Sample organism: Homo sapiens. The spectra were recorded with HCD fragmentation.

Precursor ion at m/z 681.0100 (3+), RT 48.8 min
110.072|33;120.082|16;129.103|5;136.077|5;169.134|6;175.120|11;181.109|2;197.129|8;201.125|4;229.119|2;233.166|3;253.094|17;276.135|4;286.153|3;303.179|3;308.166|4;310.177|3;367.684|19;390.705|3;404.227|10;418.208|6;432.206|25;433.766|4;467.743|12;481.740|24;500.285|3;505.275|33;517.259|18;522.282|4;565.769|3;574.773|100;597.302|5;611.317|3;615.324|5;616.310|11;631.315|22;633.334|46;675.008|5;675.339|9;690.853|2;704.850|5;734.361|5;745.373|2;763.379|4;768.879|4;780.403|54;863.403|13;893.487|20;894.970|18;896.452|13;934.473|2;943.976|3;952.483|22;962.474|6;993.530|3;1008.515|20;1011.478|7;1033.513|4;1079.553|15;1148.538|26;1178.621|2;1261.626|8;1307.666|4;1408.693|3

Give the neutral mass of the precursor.
First m/z − 1.00728, then × 3: 2040.008 Da.

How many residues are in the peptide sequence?
17 residues.

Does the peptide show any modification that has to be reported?
No, there is none to report.

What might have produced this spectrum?
HDLRPDEVADLFQTTQR - very strong, 99%

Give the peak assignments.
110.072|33 H immonium;120.082|16 F immonium;129.103|5 ?;136.077|5 ?;169.134|6 ?;175.120|11 y(1);181.109|2 ?;197.129|8 ?;201.125|4 DL-CO internal;229.119|2 DL internal;233.166|3 ?;253.094|17 b(2);276.135|4 FQ internal;286.153|3 y(2)-NH3;303.179|3 y(2);308.166|4 y(5)-H2O++;310.177|3 ?;367.684|19 b(6)++;390.705|3 y(6)++;404.227|10 y(3);418.208|6 ?;432.206|25 b(7)++;433.766|4 ?;467.743|12 ?;481.740|24 b(8)++;500.285|3 ?;505.275|33 y(4);517.259|18 b(9)++;522.282|4 b(4);565.769|3 b(10)-H2O++;574.773|100 b(10)++;597.302|5 ?;611.317|3 ?;615.324|5 y(5)-H2O;616.310|11 y(5)-NH3;631.315|22 b(11)++;633.334|46 y(5);675.008|5 p-H2O+++;675.339|9 p-NH3+++;690.853|2 ?;704.850|5 b(12)++;734.361|5 b(6);745.373|2 ?;763.379|4 y(6)-NH3;768.879|4 b(13)++;780.403|54 y(6);863.403|13 b(7);893.487|20 y(7);894.970|18 y(15)++;896.452|13 ?;934.473|2 a(8);943.976|3 y(16)-NH3++;952.483|22 y(16)++;962.474|6 b(8);993.530|3 ?;1008.515|20 y(8);1011.478|7 ?;1033.513|4 b(9);1079.553|15 y(9);1148.538|26 b(10);1178.621|2 y(10);1261.626|8 b(11);1307.666|4 y(11);1408.693|3 b(12)

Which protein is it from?
Bis(5'-adenosyl)-triphosphatase (FHIT, P49789), residues 48 to 64.

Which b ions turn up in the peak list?
b2, b4, b6, b7, b8, b9, b10, b11, b12 and b13.

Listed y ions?
y1, y2, y3, y4, y5, y6, y7, y8, y9, y10, y11, y15 and y16.

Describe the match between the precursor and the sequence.
We calculate m/z 681.0081, so the error is +2.8 ppm.